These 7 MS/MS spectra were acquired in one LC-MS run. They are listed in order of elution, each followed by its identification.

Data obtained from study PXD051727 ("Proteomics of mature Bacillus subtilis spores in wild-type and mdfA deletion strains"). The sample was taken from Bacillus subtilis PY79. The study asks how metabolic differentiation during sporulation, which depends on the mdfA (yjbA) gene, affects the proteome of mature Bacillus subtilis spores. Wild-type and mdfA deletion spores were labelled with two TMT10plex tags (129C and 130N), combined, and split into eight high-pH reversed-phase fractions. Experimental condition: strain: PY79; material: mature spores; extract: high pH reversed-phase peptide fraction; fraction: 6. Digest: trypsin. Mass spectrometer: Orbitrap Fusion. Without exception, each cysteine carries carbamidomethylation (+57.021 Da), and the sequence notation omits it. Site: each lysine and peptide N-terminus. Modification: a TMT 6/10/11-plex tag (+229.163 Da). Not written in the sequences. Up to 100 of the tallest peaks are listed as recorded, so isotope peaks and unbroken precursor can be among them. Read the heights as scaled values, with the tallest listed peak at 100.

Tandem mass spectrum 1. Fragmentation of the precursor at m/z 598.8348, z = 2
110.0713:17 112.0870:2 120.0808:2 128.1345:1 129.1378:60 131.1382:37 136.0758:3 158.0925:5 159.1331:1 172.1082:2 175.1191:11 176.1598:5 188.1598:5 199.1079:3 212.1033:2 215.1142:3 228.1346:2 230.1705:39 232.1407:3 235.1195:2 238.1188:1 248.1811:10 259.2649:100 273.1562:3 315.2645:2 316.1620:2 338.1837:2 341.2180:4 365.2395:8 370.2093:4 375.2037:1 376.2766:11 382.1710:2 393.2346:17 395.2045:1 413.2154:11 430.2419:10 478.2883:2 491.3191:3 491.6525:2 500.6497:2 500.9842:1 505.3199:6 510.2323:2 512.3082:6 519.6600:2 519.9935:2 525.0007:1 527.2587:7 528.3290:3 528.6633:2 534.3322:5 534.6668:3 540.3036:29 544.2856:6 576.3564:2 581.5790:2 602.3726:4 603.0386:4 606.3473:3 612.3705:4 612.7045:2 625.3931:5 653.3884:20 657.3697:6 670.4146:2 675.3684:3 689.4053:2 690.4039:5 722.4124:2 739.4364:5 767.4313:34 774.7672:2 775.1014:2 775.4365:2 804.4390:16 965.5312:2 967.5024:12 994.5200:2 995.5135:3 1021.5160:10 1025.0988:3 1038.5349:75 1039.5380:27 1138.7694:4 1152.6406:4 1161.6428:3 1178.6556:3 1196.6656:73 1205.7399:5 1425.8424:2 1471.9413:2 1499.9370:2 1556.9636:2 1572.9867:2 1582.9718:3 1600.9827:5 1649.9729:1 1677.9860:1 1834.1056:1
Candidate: YFINPTGR
Certainty: secure, 99%
Species: Bacillus subtilis
Peaks accounted for: 112.0870 is R-NH3 immonium, 120.0808 is F immonium, 128.1345 is reporter ion, 129.1378 is reporter ion, 131.1382 is reporter ion, 136.0758 is Y immonium, 158.0925 is y1-NH3, 175.1191 is y1, 215.1142 is y2-NH3, 230.1705 is whole tag, 232.1407 is y2, 316.1620 is y3-NH3, 365.2395 is a1, 375.2037 is int(FIN), 393.2346 is b1, 413.2154 is y4-NH3, 430.2419 is y4, 512.3082 is a2, 527.2587 is y5-NH3, 540.3036 is b2, 544.2856 is y5, 625.3931 is a3, 653.3884 is b3, 657.3697 is y6, 739.4364 is a4, 767.4313 is b4, 804.4390 is y7, 965.5312 is b6, 1196.6656 is p

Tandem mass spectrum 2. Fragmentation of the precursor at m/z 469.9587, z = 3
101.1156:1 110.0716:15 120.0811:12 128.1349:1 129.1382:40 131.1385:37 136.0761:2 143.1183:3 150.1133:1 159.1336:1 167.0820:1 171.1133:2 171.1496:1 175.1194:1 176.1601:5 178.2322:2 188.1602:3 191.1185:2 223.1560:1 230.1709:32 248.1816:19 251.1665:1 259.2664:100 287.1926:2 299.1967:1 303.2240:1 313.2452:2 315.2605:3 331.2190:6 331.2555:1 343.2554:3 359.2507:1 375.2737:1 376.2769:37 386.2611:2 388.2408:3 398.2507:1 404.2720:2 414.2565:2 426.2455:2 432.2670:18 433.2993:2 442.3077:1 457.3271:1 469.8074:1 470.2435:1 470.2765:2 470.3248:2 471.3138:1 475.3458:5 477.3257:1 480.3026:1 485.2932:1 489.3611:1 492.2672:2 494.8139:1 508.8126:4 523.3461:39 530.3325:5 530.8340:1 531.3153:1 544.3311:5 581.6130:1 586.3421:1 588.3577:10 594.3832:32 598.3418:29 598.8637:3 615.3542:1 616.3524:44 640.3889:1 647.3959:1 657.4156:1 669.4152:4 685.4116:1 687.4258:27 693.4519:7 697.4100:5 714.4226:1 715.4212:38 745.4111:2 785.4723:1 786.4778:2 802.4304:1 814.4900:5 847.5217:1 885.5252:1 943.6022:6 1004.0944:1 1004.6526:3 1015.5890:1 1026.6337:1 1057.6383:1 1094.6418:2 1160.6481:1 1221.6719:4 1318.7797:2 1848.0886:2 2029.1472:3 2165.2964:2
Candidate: TTPSVVAFK
Certainty: secure, 99%
Species: Bacillus subtilis
Peaks accounted for: 120.0811 is F immonium, 128.1349 is reporter ion, 129.1382 is reporter ion, 131.1385 is reporter ion, 143.1183 is int(VA-CO), 171.1133 is int(VA), 230.1709 is whole tag, 303.2240 is a1, 331.2190 is b1, 359.2507 is y1-NH3, 376.2769 is y1, 404.2720 is a2, 414.2565 is b2-H2O, 432.2670 is b2, 523.3461 is y2, 588.3577 is a4, 594.3832 is y3, 598.3418 is b4-H2O, 616.3524 is b4, 687.4258 is a5, 693.4519 is y4, 697.4100 is b5-H2O, 715.4212 is b5, 814.4900 is b6, 885.5252 is b7

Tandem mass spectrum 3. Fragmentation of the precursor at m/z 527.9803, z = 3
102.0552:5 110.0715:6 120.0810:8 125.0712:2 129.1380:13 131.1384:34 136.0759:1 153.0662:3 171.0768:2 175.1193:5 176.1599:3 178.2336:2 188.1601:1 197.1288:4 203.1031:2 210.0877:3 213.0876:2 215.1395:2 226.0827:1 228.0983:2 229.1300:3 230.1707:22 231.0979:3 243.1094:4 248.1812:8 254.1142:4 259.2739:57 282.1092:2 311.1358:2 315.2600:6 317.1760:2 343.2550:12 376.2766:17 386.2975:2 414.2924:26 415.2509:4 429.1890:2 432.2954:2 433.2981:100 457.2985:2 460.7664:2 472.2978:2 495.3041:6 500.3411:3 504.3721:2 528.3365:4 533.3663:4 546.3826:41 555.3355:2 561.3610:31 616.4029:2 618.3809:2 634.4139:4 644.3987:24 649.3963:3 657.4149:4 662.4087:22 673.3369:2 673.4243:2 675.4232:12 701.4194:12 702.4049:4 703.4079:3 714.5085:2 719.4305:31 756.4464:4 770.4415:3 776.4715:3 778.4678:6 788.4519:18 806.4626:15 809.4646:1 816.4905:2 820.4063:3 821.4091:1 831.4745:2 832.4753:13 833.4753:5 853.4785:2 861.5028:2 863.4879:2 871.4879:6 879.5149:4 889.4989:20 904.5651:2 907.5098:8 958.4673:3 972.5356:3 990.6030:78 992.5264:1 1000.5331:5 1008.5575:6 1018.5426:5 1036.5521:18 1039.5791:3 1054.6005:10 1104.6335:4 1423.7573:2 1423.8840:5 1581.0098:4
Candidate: IAFTGSTEIGK
Certainty: secure, 99%
Species: Bacillus subtilis
Peaks accounted for: 102.0552 is E immonium, 120.0810 is F immonium, 129.1380 is reporter ion, 131.1384 is reporter ion, 203.1031 is int(TE-CO), 213.0876 is int(TE-H2O), 230.1707 is whole tag, 231.0979 is int(TE), 315.2600 is a1, 343.2550 is b1, 376.2766 is y1, 386.2975 is a2, 414.2924 is b2, 433.2981 is y2, 460.7664 is y7++, 533.3663 is a3, 546.3826 is y3, 561.3610 is b3, 634.4139 is a4, 644.3987 is b4-H2O, 657.4149 is y4-H2O, 662.4087 is b4, 675.4232 is y4, 701.4194 is b5-H2O, 719.4305 is b5, 776.4715 is y5, 778.4678 is a6, 788.4519 is b6-H2O, 806.4626 is b6, 879.5149 is a7, 889.4989 is b7-H2O, 907.5098 is b7, 1008.5575 is a8, 1018.5426 is b8-H2O, 1036.5521 is b8

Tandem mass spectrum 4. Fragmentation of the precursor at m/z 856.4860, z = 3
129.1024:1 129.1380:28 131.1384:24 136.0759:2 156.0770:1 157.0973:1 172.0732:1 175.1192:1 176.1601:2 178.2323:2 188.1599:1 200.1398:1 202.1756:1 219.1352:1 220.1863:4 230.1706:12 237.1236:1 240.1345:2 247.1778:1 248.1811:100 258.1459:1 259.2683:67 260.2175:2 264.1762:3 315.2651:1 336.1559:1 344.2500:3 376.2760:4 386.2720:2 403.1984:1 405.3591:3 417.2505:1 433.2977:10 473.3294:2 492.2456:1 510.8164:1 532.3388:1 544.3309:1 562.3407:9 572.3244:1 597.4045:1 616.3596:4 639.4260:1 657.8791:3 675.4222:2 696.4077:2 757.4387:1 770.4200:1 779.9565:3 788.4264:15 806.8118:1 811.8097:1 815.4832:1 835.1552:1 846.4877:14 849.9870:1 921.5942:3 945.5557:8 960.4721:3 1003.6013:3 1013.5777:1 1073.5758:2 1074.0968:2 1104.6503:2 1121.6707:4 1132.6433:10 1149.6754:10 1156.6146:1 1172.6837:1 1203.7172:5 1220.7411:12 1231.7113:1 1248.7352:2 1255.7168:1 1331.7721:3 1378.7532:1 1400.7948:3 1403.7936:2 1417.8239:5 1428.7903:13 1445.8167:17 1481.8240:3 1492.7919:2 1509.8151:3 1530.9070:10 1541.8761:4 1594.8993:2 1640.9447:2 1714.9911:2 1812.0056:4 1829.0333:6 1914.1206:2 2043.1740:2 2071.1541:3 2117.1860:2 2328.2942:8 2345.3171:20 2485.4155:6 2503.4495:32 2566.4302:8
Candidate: RPRPNVAEVM[+15.9949]NIVGNIEGK
Certainty: secure, 99%
Species: Bacillus subtilis
Peaks accounted for: 129.1380 is reporter ion, 131.1384 is reporter ion, 230.1706 is whole tag, 376.2760 is y1, 386.2720 is b1, 417.2505 is b5-NH3++, 433.2977 is y2, 510.8164 is b7++, 544.3309 is y3-H2O, 562.3407 is y3, 616.3596 is b9-NH3++, 639.4260 is b3, 675.4222 is y4, 835.1552 is p-CH4SO+++, 846.4877 is y6, 945.5557 is y7, 1003.6013 is b7-NH3, 1121.6707 is a8, 1132.6433 is b8-NH3, 1149.6754 is b8, 1172.6837 is y9, 1220.7411 is a9, 1231.7113 is b9-NH3, 1248.7352 is b9, 1255.7168 is y10-CH4SO, 1331.7721 is b10-CH4SO, 1378.7532 is b10-NH3, 1445.8167 is b11-CH4SO, 1481.8240 is a11, 1492.7919 is b11-NH3, 1509.8151 is b11, 1714.9911 is b14-CH4SO, 1829.0333 is b15-CH4SO, 2071.1541 is b17-CH4SO

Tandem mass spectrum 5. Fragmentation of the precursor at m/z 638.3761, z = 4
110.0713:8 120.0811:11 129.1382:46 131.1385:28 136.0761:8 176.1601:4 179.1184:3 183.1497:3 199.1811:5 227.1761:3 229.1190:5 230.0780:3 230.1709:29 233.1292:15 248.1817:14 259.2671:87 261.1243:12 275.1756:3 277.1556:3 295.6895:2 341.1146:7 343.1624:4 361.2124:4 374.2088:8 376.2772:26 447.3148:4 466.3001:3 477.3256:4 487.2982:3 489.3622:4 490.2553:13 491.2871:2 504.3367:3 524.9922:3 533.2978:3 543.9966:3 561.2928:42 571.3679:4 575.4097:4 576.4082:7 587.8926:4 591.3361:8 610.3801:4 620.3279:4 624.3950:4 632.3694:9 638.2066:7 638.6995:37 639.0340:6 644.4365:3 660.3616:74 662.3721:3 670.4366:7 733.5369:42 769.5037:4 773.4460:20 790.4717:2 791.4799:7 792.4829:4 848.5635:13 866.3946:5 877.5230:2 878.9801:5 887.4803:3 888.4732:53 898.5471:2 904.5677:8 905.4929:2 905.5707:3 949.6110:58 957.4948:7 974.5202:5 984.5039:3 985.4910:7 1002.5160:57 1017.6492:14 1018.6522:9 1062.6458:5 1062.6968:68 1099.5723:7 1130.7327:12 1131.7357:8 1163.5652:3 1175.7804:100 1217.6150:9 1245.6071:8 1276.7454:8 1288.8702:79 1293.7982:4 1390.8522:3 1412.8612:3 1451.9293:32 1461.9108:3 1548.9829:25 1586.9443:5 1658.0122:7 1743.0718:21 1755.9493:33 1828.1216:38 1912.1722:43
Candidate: MEAVLDNPYILITDKK
Certainty: secure, 99%
Peaks accounted for: 129.1382 is reporter ion, 131.1385 is reporter ion, 136.0761 is Y immonium, 199.1811 is int(IL-CO), 227.1761 is int(IL), 229.1190 is int(LD), 230.0780 is int(DN), 230.1709 is whole tag, 233.1292 is int(PY-CO), 261.1243 is int(PY), 277.1556 is int(YI), 343.1624 is int(LDN), 361.2124 is b1, 374.2088 is int(PYI), 376.2772 is y1, 466.3001 is y4-H2O++, 490.2553 is b2, 533.2978 is a3, 561.2928 is b3, 632.3694 is a4, 660.3616 is b4, 733.5369 is y2, 773.4460 is b5, 848.5635 is y3, 888.4732 is b6, 949.6110 is y4, 974.5202 is a7, 984.5039 is b7-H2O, 985.4910 is b7-NH3, 1002.5160 is b7, 1062.6968 is y5, 1099.5723 is b8, 1175.7804 is y6, 1245.6071 is b9-NH3, 1288.8702 is y7, 1451.9293 is y8, 1548.9829 is y9

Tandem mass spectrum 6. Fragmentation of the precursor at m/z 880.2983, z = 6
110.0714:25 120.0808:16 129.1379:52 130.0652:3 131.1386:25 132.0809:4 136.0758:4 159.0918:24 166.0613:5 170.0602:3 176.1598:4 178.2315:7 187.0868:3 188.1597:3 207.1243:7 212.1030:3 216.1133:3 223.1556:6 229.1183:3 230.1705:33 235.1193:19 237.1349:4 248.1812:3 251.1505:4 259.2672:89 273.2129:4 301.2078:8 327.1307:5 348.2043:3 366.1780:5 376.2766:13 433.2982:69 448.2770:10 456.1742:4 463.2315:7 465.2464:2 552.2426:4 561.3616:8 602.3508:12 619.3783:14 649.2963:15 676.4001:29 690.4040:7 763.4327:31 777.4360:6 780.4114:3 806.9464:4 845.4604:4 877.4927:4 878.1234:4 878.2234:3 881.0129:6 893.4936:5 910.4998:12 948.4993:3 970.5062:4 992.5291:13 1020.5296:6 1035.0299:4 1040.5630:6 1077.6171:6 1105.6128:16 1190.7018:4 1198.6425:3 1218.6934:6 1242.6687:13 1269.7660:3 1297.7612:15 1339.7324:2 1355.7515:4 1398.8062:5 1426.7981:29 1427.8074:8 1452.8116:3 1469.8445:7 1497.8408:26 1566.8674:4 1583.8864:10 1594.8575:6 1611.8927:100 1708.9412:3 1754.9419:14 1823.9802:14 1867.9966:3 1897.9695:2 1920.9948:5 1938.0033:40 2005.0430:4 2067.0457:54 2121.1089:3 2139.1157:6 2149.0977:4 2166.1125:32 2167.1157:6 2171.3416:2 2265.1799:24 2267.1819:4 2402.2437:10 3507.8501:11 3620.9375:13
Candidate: AFIESYKEANPNDEVVHIDLYKENIPHIDADVFSGWGK
Certainty: secure, 99%
Species: Bacillus subtilis
Peaks accounted for: 110.0714 is H immonium, 120.0808 is F immonium, 129.1379 is reporter ion, 131.1386 is reporter ion, 136.0758 is Y immonium, 159.0918 is W immonium, 207.1243 is int(PH-CO), 212.1030 is int(NP), 223.1556 is int(HI-CO), 229.1183 is int(EV), 230.1705 is whole tag, 235.1193 is int(PH), 237.1349 is int(VH), 251.1505 is int(HI), 273.2129 is a1, 301.2078 is b1, 327.1307 is int(PND), 348.2043 is int(IPH), 366.1780 is int(HID), 376.2766 is y1, 433.2982 is y2, 448.2770 is b2, 456.1742 is int(PNDE), 463.2315 is int(PHID), 465.2464 is int(EVVH), 561.3616 is b3, 602.3508 is y3-NH3, 619.3783 is y3, 649.2963 is int(PHIDAD), 676.4001 is y4, 690.4040 is b4, 763.4327 is y5, 777.4360 is b5, 845.4604 is y18+++, 910.4998 is y6, 1269.7660 is a7, 1297.7612 is b7, 1398.8062 is a8, 1426.7981 is b8, 1427.8074 is b8 iso1, 1469.8445 is a9, 1497.8408 is b9, 1583.8864 is a10, 1594.8575 is b10-NH3, 1611.8927 is b10, 1708.9412 is b11, 1920.9948 is b13-NH3, 1938.0033 is b13, 2067.0457 is b14, 2149.0977 is b15-NH3, 2166.1125 is b15, 2167.1157 is b15 iso1, 2265.1799 is b16, 2402.2437 is b17

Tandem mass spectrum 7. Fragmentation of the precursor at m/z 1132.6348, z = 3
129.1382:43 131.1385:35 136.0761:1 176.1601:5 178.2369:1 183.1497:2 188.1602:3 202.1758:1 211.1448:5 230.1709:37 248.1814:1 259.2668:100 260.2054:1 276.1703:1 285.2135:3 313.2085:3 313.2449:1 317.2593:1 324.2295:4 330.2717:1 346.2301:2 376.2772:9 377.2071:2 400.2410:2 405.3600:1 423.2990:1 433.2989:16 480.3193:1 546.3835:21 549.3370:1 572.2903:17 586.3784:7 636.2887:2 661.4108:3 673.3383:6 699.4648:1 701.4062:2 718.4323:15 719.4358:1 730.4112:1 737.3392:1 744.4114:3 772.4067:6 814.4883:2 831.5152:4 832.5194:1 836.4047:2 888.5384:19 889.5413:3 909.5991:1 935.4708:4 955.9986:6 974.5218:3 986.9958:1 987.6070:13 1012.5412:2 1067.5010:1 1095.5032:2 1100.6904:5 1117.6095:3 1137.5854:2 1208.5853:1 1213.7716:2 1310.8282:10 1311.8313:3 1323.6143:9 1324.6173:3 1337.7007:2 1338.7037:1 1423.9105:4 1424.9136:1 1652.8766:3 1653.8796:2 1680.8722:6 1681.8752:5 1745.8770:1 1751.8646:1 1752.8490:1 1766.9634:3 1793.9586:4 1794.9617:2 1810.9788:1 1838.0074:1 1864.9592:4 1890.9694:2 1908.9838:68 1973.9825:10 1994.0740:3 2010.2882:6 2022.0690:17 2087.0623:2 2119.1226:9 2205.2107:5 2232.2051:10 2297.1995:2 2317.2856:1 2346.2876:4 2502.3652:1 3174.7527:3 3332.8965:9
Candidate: M[+15.9949]SGDTVYCLDKLDLPLIVGIGDIGK
Certainty: secure, 99%
Species: Bacillus subtilis
Peaks accounted for: 129.1382 is reporter ion, 131.1385 is reporter ion, 136.0761 is Y immonium, 230.1709 is whole tag, 324.2295 is int(LPL), 376.2772 is y1, 377.2071 is b1, 400.2410 is b2-CH4SO, 423.2990 is int(PLIV), 433.2989 is y2, 480.3193 is int(PLIVG), 546.3835 is y3, 572.2903 is b4-CH4SO, 586.3784 is int(LDK), 636.2887 is b4, 661.4108 is y4, 673.3383 is b5-CH4SO, 699.4648 is int(LDKL), 701.4062 is y5-NH3, 718.4323 is y5, 719.4358 is y5 iso1, 737.3392 is b5, 772.4067 is b6-CH4SO, 814.4883 is y6-NH3, 831.5152 is y6, 832.5194 is y6 iso1, 836.4047 is b6, 888.5384 is y7, 889.5413 is y7 iso1, 935.4708 is b7-CH4SO, 986.9958 is b13++, 987.6070 is y8, 1095.5032 is b8-CH4SO, 1100.6904 is y9, 1208.5853 is b9-CH4SO, 1213.7716 is y10, 1310.8282 is y11, 1311.8313 is y11 iso1, 1323.6143 is b10-CH4SO, 1324.6173 is b10-CH4SO iso1, 1423.9105 is y12, 1424.9136 is y12 iso1, 1680.8722 is b11-CH4SO, 1681.8752 is b11-CH4SO iso1, 1793.9586 is b12-CH4SO, 1794.9617 is b12-CH4SO iso1, 1908.9838 is b13-CH4SO, 2022.0690 is b14-CH4SO, 2119.1226 is b15-CH4SO, 2232.2051 is b16-CH4SO